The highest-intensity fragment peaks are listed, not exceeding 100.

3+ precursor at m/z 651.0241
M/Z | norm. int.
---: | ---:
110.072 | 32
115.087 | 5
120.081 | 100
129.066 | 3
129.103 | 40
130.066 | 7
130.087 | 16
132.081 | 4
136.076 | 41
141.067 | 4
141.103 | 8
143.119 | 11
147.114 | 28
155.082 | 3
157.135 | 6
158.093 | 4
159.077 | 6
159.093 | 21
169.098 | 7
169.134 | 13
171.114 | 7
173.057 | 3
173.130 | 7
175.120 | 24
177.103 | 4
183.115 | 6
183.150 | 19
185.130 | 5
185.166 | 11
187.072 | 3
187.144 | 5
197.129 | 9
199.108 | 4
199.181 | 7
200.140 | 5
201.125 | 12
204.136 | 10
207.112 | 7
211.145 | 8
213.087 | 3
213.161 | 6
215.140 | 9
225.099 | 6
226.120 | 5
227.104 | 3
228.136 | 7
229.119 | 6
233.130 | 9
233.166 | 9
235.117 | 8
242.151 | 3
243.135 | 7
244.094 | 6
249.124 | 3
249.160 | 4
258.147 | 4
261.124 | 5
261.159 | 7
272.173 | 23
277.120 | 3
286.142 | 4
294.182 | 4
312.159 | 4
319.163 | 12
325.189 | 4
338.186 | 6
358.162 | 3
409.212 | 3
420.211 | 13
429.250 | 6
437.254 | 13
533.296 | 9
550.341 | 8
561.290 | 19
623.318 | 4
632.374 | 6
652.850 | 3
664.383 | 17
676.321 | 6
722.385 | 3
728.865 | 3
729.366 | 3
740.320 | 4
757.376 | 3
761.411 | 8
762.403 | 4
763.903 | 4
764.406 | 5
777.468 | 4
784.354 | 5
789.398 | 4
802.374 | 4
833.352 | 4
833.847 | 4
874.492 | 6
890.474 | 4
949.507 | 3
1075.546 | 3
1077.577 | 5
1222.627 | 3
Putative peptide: HSIVINLGDQLEVITN[+0.9840]GK
Confidence: 0.99
Modified residues: deamidation on N16
Chemical formula: C85H143N23O29
Monoisotopic mass: 1950.0422 Da
Mass error: +4.2 ppm
Share of listed intensity explained: 28%
Bonds covered: 15 of 17
Measured neutral mass: 1950.050 Da
Stretches of unproven order: H1-S2, G8-D9
Identified fragments: 110.07 is Imm-H; 129.10 is y1-H2O; 130.09 is y1-NH3; 147.11 is y1; 204.14 is y2; 225.10 is b2; 258.15 is y5-H2O 2+; 286.14 is LGD internal; 319.16 is y3; 338.19 is b3; 420.21 is y4; 437.25 is b4; 533.30 is y5; 550.34 is b5; 632.37 is y6; 664.38 is b6; 761.41 is y7; 777.47 is b7; 874.49 is y8; 949.51 is b9; 1077.58 is b10

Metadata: The digest was prepared with trypsin. Fragmentation type: HCD.